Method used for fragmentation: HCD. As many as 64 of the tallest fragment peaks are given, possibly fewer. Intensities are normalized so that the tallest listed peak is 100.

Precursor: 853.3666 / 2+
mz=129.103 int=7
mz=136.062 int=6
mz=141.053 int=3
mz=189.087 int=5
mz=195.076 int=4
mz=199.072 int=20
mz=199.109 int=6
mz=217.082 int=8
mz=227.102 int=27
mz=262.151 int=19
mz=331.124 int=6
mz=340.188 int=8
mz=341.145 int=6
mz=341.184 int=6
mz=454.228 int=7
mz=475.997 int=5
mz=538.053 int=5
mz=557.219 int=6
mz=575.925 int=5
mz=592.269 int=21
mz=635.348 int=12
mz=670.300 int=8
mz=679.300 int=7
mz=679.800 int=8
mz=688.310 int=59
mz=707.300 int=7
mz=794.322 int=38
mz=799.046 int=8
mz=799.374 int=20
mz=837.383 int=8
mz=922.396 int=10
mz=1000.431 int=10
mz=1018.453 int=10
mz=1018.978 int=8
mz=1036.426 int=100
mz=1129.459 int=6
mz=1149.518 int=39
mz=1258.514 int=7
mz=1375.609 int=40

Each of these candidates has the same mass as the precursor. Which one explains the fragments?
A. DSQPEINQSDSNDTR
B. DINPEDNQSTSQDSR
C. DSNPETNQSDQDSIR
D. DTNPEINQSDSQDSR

Choice D (DTNPEINQSDSQDSR).

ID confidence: very high, 99%
What each peak is: 1036.426 (y(9)), 688.310 (y(12)++), 1375.609 (y(12)), 1149.518 (y(10)), 794.322 (y(7)), 227.102 (internal PE), 592.269 (y(5)), 199.072 (b(2)-H2O), 262.151 (y(2)), 922.396 (y(8)), 340.188 (internal PEI), 217.082 (b(2)), 679.800 (y(12)-NH3++), 670.300 (b(6)), 679.300 (y(12)-H2O++), 707.300 (y(6)), 454.228 (internal NPEI), 199.109 (internal PE-CO), 557.219 (b(5)), 331.124 (b(3)), 341.145 (internal NPE), 189.087 (a(2))